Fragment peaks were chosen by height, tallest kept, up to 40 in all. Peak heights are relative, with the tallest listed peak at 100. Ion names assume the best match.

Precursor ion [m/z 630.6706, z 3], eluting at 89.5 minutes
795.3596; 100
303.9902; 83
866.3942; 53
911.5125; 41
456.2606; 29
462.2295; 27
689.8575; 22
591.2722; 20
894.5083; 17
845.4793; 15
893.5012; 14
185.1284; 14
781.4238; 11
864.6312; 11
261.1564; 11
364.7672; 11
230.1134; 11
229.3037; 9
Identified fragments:
ion	m/z
y2	261.1564
y4	462.2295
y5	591.2722
y7	795.3596
y8	866.3942
b8	911.5125
b8^2	456.2606
b8-18	893.5012
internal-AL	185.1284
Call: QKVELIEALAGFESNNK (confidence 90%)
Mods: none; Molecular formula: C83H136N22O28; Error: +0.3 ppm; Intensity explained: 62%; Backbone bonds with an ion: 6 of 16; Protein match: Phospholipid scramblase (si:ch73-206p6.1, X1WGC6); Residues: 34-50; Neutral mass: 1888.990 Da; Stretches of unproven order: Q1-A8, G11-F12, S14-N15, N16-K17

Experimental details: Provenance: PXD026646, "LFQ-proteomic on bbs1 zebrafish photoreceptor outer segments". The origin of the sample is Danio rerio. Recorded for this sample: material: photoreceptor outer segments (retina); genotype: bbs1 knockout; time: adult, 5 months; extract: sucrose gradient enriched outer segments. Proteolytic enzyme: trypsin. The measurements used Q Exactive HF as the mass spectrometer and HCD for fragmentation.